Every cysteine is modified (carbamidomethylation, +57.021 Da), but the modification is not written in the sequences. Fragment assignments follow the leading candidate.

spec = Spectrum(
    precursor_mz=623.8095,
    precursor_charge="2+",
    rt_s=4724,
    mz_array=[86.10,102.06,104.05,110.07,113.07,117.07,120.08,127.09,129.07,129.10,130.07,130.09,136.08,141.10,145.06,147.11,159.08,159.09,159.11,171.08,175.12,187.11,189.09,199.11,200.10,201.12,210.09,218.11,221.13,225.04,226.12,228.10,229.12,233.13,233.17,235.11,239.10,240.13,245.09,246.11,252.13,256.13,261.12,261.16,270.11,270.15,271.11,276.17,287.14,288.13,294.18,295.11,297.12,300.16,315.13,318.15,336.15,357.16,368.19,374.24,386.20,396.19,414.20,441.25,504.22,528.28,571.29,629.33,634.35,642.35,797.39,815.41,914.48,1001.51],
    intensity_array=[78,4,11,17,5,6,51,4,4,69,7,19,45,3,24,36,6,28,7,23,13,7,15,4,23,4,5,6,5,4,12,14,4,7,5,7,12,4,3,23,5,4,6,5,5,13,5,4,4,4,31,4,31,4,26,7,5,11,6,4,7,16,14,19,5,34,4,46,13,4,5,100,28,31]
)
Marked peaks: 117.07 a2; 120.08 Imm-F; 129.10 y1-18; 130.09 y1-17; 145.06 b2; 147.11 y1; 159.08 int(GT); 159.09 Imm-W; 159.11 int(SV-28); 171.08 int(TS-18); 187.11 int(SV); 189.09 int(TS); 218.11 a3; 228.10 b3-18; 235.11 int(SF); 246.11 b3; 276.17 y2-18; 288.13 int(WT); 294.18 y2; 315.13 b4-18; 318.15 int(TSF-18); 336.15 int(TSF); 414.20 b5-18; 441.25 y3; 528.28 y4; 571.29 y10-18(2+); 629.33 y5; 797.39 y6-18; 815.41 y6; 914.48 y7; 1001.51 y8
What it could be: {"SGTSVWTSFFK": 0.99}
Mods: none | Chemical formula: C59H83N13O17 | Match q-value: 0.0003 | Protein's organism: Dreissena polymorpha | Measured neutral mass: 1245.604 Da | Residues the ladder does not order: S1-G2

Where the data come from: Sample source (organism): Dreissena polymorpha. The digestion used trypsin. What were the spectra measured on? Q Exactive HF.